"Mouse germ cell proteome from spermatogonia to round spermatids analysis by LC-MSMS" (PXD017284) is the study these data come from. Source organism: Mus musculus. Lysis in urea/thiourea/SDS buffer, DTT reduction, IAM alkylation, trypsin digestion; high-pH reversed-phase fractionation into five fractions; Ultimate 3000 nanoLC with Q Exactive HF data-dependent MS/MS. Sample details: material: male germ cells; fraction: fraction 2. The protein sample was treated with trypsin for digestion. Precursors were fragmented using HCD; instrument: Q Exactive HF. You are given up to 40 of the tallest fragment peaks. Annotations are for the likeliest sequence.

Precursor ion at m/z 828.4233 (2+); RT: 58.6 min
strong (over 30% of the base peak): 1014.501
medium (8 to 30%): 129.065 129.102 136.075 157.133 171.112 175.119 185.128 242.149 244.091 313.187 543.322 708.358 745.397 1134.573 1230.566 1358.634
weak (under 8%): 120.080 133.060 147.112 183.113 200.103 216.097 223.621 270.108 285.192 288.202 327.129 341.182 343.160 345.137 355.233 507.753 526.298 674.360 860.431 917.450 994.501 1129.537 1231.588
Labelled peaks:
1014.501	y10
543.322	y5
185.128	b2
244.091	internal GDA
745.397	y7
157.133	a2
1358.634	y14
175.119	y1
1230.566	y12
242.149	internal IGA
129.065	internal GA
171.112	internal IG
270.108	internal DPG
1129.537	y11
917.450	y9
526.298	y5-17
674.360	y6
288.202	y2
860.431	y8
355.233	b4
345.137	internal GATD
507.753	y10^2
Proposed peptide: ALIGATDPGDAMPGTIR (prob. 0.99)
Theoretical neutral mass: 1654.8349 Da
Share of listed intensity explained: 74%
Bonds covered: 13 of 16
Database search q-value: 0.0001
Measured neutral mass: 1654.832 Da
Order not fixed by the main ion series: A1-L2, P13-T15